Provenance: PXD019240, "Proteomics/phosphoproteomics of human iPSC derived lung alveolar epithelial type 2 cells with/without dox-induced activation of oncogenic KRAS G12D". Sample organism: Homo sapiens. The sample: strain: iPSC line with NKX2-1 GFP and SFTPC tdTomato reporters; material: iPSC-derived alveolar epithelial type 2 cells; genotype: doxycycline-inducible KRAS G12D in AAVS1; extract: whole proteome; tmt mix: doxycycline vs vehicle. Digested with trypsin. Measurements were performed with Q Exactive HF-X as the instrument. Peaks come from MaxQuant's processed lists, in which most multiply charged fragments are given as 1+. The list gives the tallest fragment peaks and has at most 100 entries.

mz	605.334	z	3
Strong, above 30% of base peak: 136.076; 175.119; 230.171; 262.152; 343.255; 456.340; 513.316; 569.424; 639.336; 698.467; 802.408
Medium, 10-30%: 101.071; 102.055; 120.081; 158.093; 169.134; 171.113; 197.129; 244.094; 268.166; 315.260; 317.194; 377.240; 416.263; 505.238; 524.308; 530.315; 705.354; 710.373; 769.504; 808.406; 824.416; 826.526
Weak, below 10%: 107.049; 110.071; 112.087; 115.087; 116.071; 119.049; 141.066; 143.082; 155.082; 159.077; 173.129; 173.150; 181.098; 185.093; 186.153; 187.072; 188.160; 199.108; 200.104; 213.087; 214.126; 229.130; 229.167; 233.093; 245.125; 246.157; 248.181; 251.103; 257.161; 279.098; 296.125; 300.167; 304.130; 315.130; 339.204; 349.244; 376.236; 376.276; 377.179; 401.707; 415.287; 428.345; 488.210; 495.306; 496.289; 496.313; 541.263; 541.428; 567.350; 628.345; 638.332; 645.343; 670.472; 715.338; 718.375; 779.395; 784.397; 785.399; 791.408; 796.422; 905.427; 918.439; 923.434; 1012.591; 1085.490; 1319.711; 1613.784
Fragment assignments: y1 +R 175.12, y2 +S 262.15, y3 +D 377.18, y4 +Q 505.24, y6 +TV 705.35, y7 +P 802.41, y7^2 401.71, b1 +[TMT6plex]-L 343.26, b2 +L 456.34, b3 +L 569.42, b4 +E 698.47, b5 +A 769.50, b6 +G 826.53, b8 +AD 1012.59, y1-NH3 158.09, y2-NH3 245.13, y4-NH3 488.21, y7-H2O 784.40, a1 315.26, a2 428.35, a3 541.43, a4 670.47, internal AGA 200.10, internal GAD 244.09, internal AGAD 315.13, internal PTVQD 541.26, immonium Q 101.07, immonium E 102.06, immonium R-NH3 112.09, whole tag 230.17
Interpretation: [TMT6plex]-LLLEAGADPTVQDSR (confidence 99%)
Modifications: a TMT 6/10/11-plex tag on the N-terminus; Chemical formula: C75[13C]4H133N20[15N]O27; Calculated mass: 1812.9784 Da; Protein match: tRNA endonuclease ANKZF1 (ANKZF1, Q9H8Y5); Position in protein: 553-567; Protein's organism: Homo sapiens